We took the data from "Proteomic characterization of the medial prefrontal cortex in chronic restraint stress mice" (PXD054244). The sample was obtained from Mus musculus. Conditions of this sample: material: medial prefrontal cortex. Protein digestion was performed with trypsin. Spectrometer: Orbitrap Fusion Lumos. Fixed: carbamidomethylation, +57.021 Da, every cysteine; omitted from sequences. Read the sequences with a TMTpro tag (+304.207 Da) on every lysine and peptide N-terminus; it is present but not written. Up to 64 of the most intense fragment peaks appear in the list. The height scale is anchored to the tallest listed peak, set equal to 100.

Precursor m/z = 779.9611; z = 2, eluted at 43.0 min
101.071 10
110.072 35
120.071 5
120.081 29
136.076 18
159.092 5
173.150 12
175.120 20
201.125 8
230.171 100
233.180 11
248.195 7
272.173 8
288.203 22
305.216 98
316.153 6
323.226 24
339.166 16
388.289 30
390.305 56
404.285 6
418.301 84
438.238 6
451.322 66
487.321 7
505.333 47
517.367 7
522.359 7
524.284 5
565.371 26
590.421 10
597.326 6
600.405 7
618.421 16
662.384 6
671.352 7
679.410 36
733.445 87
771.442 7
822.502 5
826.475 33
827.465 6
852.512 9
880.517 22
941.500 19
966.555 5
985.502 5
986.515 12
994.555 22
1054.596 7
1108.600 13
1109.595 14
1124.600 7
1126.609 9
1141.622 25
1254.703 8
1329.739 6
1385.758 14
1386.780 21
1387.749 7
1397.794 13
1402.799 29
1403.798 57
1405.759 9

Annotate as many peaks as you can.
y1 +K = 451.322, y2 +N = 565.371, y3 +N = 679.410, y4 +F = 826.475, y5 +D = 941.500, y6 +L = 1054.596, y7 +S = 1141.622, b1 +I = 418.301, b2 +S = 505.333, b3 +L = 618.421, b4 +D = 733.445, b5 +F = 880.517, b6 +N = 994.555, b7 +N = 1108.600, y3-NH3 = 662.384, y7-NH3 = 1124.600, b2-H2O = 487.321, b3-H2O = 600.405, a1 = 390.305, a3 = 590.421, precursor-NH3++ = 771.442, internal SL = 201.125, internal SLD = 316.153, imm F = 120.081, intact tag = 305.216, b7 iso1 = 1109.595

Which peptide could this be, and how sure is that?
ISLDFNNK (high)

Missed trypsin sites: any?
Zero missed sites.

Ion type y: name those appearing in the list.
y1, y2, y3, y4, y5, y6 and y7.